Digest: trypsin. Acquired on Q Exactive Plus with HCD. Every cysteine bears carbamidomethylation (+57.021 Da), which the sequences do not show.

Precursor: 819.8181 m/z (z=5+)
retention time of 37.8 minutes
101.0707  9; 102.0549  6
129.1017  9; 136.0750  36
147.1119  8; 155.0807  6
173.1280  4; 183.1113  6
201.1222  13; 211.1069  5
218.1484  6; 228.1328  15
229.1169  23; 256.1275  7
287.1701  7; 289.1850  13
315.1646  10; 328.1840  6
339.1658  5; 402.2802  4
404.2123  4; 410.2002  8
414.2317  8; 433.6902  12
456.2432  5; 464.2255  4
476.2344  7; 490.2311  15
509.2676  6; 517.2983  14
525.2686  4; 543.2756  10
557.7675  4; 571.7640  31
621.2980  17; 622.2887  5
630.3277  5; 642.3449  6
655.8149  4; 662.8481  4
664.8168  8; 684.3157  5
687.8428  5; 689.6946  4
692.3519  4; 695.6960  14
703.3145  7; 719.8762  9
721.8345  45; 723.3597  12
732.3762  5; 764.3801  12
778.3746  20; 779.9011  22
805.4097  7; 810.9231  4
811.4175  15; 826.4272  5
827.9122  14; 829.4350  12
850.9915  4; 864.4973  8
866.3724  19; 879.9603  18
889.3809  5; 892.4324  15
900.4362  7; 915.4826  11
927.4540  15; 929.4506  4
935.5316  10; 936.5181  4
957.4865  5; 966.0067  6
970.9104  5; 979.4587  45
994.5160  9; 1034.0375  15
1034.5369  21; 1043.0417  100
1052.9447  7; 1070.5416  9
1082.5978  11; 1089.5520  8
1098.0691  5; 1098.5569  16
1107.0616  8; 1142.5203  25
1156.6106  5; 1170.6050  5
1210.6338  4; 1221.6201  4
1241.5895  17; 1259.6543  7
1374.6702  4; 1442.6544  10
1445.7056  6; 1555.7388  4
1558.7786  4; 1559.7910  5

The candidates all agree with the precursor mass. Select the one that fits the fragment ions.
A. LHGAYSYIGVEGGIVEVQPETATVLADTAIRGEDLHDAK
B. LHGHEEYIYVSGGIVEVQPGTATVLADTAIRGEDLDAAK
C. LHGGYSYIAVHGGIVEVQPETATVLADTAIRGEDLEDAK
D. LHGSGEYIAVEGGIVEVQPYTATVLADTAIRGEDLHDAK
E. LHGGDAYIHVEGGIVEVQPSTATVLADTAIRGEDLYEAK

Final answer: B, LHGHEEYIYVSGGIVEVQPGTATVLADTAIRGEDLDAAK. Tally of matched b and y ions: 2 for A, 38 for B, 3 for C, 3 for D and 2 for E.

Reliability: 0.99
Fragment matches: 101.0707 = imm. Q, 102.0549 = imm. E, 129.1017 = y1-H2O, 136.0750 = imm. Y, 147.1119 = y1, 155.0807 = internal PG, 201.1222 = y2-NH3, 211.1069 = internal VE-H2O, 218.1484 = y2, 228.1328 = internal VQ, 229.1169 = internal VE, 256.1275 = internal PGT, 289.1850 = y3, 315.1646 = internal SGGI, 328.1840 = internal VEV, 404.2123 = y4, 433.6902 = b7 2+, 456.2432 = internal VEVQ, 490.2311 = b8 2+, 517.2983 = y5, 571.7640 = b9 2+, 621.2980 = b10 2+, 630.3277 = y12 2+, 655.8149 = b11-H2O 2+, 664.8168 = b11 2+, 684.3157 = b12-H2O 2+, 687.8428 = y13 2+, 695.6960 = y21 3+, 703.3145 = b6, 721.8345 = b13 2+, 723.3597 = y14 2+, 778.3746 = b14 2+, 779.9011 = y15 2+, 827.9122 = b15 2+, 829.4350 = y16 2+, 866.3724 = b7, 879.9603 = y17 2+, 892.4324 = b16 2+, 915.4826 = y18 2+, 957.4865 = y19-NH3 2+, 966.0067 = y19 2+, 979.4587 = b8, 994.5160 = y20 2+, 1034.0375 = y21-H2O 2+, 1034.5369 = y21-NH3 2+, 1043.0417 = y21 2+, 1070.5416 = y10-NH3, 1098.0691 = y22-H2O 2+, 1098.5569 = y22-NH3 2+, 1107.0616 = y22 2+, 1142.5203 = b9, 1156.6106 = y23 2+, 1241.5895 = b10, 1259.6543 = y12, 1374.6702 = y13, 1442.6544 = b13, 1445.7056 = y14, 1555.7388 = b14, 1558.7786 = y15, 1559.7910 = y15 iso1